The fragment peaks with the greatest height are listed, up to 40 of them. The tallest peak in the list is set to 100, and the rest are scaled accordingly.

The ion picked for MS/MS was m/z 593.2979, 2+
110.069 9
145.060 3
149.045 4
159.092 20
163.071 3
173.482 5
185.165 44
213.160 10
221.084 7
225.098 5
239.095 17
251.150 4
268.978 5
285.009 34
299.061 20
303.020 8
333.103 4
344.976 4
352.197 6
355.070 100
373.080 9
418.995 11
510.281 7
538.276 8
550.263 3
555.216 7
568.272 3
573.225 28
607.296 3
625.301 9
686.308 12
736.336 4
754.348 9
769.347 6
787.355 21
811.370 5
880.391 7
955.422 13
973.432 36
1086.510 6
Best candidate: VLWTLHSEGSG (very high)
Mods: none
Formula: C53H80N14O17
Theoretical neutral mass: 1184.5826 Da
Backbone bonds with an ion: 6 of 10
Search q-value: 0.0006
Organism: Homo sapiens
Order not fixed by the main ion series: H6-G9, S10-G11
Peak annotations: 185.17 = a2, 973.43 = y9, 573.23 = y6, 787.36 = y8, 159.09 = imm. W, 955.42 = y9-H2O, 686.31 = y7, 213.16 = b2, 110.07 = imm. H, 538.28 = int WTLH, 555.22 = y6-H2O, 769.35 = y8-H2O, 352.20 = int TLH, 1086.51 = y10, 225.10 = int HS, 251.15 = int LH, 163.07 = y2, 145.06 = y2-H2O

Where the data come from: Derived from Homo sapiens. The peptides went into the measurement without being digested by a protease. Run on Orbitrap Fusion.